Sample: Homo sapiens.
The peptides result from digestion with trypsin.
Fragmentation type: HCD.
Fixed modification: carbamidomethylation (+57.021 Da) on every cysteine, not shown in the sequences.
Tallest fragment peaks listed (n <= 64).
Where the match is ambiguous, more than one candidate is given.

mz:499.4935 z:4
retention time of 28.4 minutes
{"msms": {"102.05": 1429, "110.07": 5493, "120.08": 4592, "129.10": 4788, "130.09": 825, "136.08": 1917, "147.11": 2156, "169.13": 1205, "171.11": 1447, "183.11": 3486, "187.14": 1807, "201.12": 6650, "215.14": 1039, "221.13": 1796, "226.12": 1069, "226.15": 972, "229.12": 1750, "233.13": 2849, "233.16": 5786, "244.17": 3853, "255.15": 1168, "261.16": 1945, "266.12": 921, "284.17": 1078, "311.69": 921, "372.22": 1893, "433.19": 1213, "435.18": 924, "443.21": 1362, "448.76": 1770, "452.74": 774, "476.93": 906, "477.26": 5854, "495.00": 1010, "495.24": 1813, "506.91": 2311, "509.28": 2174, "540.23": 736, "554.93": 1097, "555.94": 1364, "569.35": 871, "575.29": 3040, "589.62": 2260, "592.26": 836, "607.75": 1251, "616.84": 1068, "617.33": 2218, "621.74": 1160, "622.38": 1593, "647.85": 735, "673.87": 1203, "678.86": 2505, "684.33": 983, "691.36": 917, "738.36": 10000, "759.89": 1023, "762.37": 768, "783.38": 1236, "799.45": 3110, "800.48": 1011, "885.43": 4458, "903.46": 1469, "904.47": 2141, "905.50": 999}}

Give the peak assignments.
147.11 y(1) +K; 244.17 y(2) +P; 372.22 y(4) +GA; 509.28 y(5) +H; 255.15 y(5) 2+; 311.69 y(6) 2+ +L; 506.91 y(13) 3+; 555.94 y(14) 3+ +F; 589.62 y(15) 3+ +T; 229.12 b(2) +EV; 129.10 y(1)-H2O; 130.09 y(1)-NH3; 226.15 y(2)-H2O; 102.05 a(1); 201.12 a(2); 495.24 p-NH3 4+; 226.12 internal-GAP; 266.12 internal-HGA; 110.07 immonium H; 120.08 immonium F; 136.08 immonium Y

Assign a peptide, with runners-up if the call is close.
EVTFHCHEGYILHGAPK (99%)